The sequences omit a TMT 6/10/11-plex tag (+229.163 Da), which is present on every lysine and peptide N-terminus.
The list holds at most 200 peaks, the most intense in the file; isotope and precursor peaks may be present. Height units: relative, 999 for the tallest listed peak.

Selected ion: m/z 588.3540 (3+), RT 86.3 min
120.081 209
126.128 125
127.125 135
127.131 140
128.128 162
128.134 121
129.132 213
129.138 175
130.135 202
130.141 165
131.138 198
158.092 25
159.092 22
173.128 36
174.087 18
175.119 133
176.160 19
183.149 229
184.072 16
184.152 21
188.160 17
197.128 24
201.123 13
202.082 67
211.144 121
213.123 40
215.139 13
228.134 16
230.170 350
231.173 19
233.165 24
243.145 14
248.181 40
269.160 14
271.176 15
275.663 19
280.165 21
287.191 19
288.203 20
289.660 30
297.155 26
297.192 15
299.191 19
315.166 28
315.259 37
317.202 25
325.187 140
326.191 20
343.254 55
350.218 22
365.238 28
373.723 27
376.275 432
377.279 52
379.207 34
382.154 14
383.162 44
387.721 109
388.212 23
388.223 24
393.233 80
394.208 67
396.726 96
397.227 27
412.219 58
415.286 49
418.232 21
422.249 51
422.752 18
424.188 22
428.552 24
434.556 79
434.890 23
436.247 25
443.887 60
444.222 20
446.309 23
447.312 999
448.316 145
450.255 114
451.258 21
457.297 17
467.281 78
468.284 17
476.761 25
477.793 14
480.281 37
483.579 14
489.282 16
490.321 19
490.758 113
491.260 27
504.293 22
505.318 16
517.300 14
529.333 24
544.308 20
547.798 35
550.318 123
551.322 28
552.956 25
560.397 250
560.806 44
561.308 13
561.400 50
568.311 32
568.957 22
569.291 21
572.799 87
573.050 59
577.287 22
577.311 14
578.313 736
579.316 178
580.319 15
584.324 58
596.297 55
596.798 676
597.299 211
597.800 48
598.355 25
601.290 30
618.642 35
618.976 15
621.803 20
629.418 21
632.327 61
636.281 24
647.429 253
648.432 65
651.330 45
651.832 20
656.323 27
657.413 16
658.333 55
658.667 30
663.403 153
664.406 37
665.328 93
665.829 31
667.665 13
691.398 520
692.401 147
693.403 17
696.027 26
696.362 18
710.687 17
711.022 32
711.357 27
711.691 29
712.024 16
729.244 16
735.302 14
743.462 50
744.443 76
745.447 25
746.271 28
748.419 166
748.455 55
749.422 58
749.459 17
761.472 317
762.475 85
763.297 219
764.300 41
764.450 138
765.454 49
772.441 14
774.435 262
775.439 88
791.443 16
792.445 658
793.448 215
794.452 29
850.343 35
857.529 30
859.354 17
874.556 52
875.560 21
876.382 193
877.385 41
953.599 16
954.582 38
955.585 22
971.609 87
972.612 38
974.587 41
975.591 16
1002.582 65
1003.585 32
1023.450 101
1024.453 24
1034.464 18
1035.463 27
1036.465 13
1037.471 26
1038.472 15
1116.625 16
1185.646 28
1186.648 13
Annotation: y_1 at 376.275, y_2 at 447.312, y_3 at 560.397, y_4 at 647.429, y_5 at 761.472, y_6 at 874.556, y_7 at 971.609, b_1 at 393.233, b_2 at 450.255, b_3 at 578.313, b_4 at 691.398, b_5 at 792.445, b_7 at 1002.582, b_8 at 1116.625, y_4-H2O at 629.418, y_5-H2O at 743.462, y_5-NH3 at 744.443, y_6-NH3 at 857.529, y_7-H2O at 953.599, y_7-NH3 at 954.582, y_7-NH3++ at 477.793, b_5-H2O at 774.435, b_9-H2O at 1185.646, a_1 at 365.238, a_3 at 550.318, a_4 at 663.403, a_5 at 764.450, a_7 at 974.587, int(SL-CO) at 173.128, int(NS-CO) at 174.087, int(PL-CO) at 183.149, int(NS-H2O) at 184.072, int(LT-H2O) at 197.128, int(SL) at 201.123, int(NS) at 202.082, int(PL) at 211.144, int(LT) at 215.139, int(LN) at 228.134, int(LNS-H2O) at 297.155, int(LNS) at 315.166, int(PLN) at 325.187, int(PLNS) at 412.219, intact tag at 230.170, reporter at 126.128, reporter at 127.125, reporter at 127.131, reporter at 128.128, reporter at 128.134, reporter at 129.132, reporter at 129.138, reporter at 130.135, reporter at 130.141, reporter at 131.138, int(PL-CO) M+1 at 184.152, intact tag M+1 at 231.173, int(PLN) M+1 at 326.191, y_1 M+1 at 377.279, y_2 M+1 at 448.316, b_2 M+1 at 451.258, a_3 M+1 at 551.322, y_3 M+1 at 561.400, b_3 M+1 at 579.316, b_3 M+2 at 580.319, y_4 M+1 at 648.432, a_4 M+1 at 664.406, b_4 M+1 at 692.401, b_4 M+2 at 693.403, y_5-NH3 M+1 at 745.447, y_5 M+1 at 762.475, a_5 M+1 at 765.454, b_5-H2O M+1 at 775.439, b_5 M+1 at 793.448, b_5 M+2 at 794.452, y_6 M+1 at 875.560, y_7-NH3 M+1 at 955.585, y_7 M+1 at 972.612, a_7 M+1 at 975.591, b_7 M+1 at 1003.585, b_9-H2O M+1 at 1186.648
Possible sequences:
* YGQLTPLNSLAK (0.99)
Error: +0.4 ppm | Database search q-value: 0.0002 | Protein: Transient receptor potential cation channel protein painless (pain, Q9W0Y6) | Observed mass: 1762.040 Da | Residues the ladder does not order: none

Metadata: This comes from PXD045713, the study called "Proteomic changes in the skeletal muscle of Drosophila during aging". The material is from Drosophila melanogaster. Conditions of this sample: run type: fraction series; strain: w1118; material: thorax (skeletal muscle), male; mixed conditions: age 1 week and 8 weeks; fraction: 8. The enzyme used for digestion was trypsin. The instrument was Orbitrap Fusion, and the fragmentation method was HCD.